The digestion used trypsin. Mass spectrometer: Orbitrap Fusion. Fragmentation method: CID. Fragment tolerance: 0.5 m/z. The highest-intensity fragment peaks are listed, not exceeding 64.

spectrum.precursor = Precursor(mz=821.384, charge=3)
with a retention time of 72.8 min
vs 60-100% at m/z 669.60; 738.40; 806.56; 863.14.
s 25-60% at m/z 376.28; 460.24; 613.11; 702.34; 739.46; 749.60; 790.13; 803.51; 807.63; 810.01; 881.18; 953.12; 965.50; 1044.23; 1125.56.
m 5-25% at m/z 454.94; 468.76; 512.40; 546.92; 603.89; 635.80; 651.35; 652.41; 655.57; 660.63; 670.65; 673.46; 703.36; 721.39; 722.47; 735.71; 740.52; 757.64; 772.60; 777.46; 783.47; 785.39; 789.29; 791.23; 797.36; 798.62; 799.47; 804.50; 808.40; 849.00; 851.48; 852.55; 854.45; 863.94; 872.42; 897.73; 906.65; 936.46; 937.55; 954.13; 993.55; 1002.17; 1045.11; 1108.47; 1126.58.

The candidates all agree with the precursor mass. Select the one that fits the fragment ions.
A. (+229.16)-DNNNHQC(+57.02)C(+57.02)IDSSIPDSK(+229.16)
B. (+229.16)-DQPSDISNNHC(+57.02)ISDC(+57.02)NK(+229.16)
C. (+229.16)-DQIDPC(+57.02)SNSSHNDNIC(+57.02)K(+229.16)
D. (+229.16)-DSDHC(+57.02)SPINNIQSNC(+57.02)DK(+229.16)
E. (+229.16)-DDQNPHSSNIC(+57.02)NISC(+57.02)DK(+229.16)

Candidate E, (+229.16)-DDQNPHSSNIC(+57.02)NISC(+57.02)DK(+229.16).

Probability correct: 0.99
Assignments: 376.28 is y1, 460.24 is b2, 468.76 is b6^2+, 512.40 is b7^2+, 546.92 is b8-H2O^2+, 603.89 is b9-H2O^2+, 613.11 is b9^2+, 651.35 is y3, 652.41 is y3 isotope, 669.60 is b10^2+, 702.34 is b4, 703.36 is b4 isotope, 721.39 is y4-NH3, 738.40 is y4, 739.46 is y4 isotope, 749.60 is b11^2+, 806.56 is b12^2+, 851.48 is y5, 852.55 is y5 isotope, 863.14 is b13^2+, 881.18 is y13^2+, 906.65 is b14^2+, 936.46 is b6, 937.55 is b6 isotope, 965.50 is y6, 1002.17 is y15^2+, 1044.23 is b16^2+, 1108.47 is y7-NH3, 1125.56 is y7, 1126.58 is y7 isotope